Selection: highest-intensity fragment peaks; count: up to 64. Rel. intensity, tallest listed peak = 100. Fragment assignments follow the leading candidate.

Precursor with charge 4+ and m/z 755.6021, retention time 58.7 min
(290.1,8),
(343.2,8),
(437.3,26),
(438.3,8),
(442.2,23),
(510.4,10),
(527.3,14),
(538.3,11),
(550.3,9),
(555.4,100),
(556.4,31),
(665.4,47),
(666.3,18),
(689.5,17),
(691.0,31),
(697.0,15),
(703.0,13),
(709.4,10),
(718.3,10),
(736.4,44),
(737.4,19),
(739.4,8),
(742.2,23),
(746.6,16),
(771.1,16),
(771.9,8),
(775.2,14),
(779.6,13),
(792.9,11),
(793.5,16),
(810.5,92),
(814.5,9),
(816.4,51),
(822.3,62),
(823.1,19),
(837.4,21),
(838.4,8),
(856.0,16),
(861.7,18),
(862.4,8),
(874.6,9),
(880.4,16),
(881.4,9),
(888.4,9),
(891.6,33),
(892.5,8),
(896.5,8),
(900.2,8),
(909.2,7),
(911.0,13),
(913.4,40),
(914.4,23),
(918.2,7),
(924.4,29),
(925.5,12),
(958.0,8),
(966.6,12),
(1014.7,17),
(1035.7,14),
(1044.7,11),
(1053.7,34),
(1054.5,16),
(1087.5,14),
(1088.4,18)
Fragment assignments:
290.1,y2
437.3,y3
550.3,y4
665.4,y5
736.4,y6
837.4,y7
924.4,y8
1087.5,y9
792.9,y14^2+
874.6,y15^2+
918.2,y16^2+
1053.7,y18^2+
442.2,b4
555.4,b5
739.4,b7
913.4,b8
966.6,b17^2+
718.3,y6-18
538.3,b5-17
896.5,b8-17
527.3,a5
438.3,y3 isotope
556.4,b5 isotope
666.3,y5 isotope
737.4,y6 isotope
838.4,y7 isotope
914.4,b8 isotope
925.5,y8 isotope
Rank 1: VINDLPSC[+71.0371]PC[+71.0371]SYPTEVAYSTADIFDR selected as M+1 - very likely, 90%
Protein's organism: Mus musculus
Precursor neutral mass: 3018.379 Da (M+1 peak)

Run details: Taxon: Mus musculus. Sample details: material: purified recombinant protein (ISM1-His); genotype: recombinant His-tagged Ism1; method: LC-MS, 6220 time-of-flight. The protease here was trypsin. Fragmentation type: CID. Fragment m/z values are accurate only to about 0.5.